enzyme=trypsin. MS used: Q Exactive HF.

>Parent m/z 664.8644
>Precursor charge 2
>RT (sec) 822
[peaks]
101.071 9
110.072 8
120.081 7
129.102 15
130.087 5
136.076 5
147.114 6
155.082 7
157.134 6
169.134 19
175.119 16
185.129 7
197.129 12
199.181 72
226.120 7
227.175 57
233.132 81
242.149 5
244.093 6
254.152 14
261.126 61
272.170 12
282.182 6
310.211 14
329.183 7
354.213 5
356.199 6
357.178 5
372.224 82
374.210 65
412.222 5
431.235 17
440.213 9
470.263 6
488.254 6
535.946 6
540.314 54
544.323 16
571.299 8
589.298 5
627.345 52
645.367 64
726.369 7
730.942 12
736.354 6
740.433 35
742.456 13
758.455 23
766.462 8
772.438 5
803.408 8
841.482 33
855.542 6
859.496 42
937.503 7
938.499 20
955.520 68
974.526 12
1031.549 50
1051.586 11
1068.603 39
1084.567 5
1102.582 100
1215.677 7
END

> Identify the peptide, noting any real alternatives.
#1 M[Oxidation]LLNTLSPAPGAK - high, 99%

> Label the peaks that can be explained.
[(372.224, "y4"), (233.132, "a2"), (199.181, "int. LL-CO"), (955.520, "y10"), (374.210, "b3"), (261.126, "b2"), (227.175, "int. LL"), (540.314, "y6"), (627.345, "y7"), (1068.603, "y11"), (740.433, "y8"), (841.482, "y9"), (938.499, "y10-NH3"), (129.102, "y1-H2O"), (310.211, "b3-CH4SO"), (197.129, "b2-CH4SO"), (1051.586, "y11-NH3"), (937.503, "y10-H2O"), (155.082, "int. PG"), (226.120, "int. APG"), (329.183, "int. LNT"), (356.199, "b3-H2O"), (488.254, "b4"), (147.114, "y1"), (130.087, "y1-NH3"), (589.298, "b5"), (354.213, "y4-H2O")]

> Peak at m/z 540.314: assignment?
At m/z 540.314 the ion is y6, which denotes the last 6 residues (PAPGAK), charge 1+.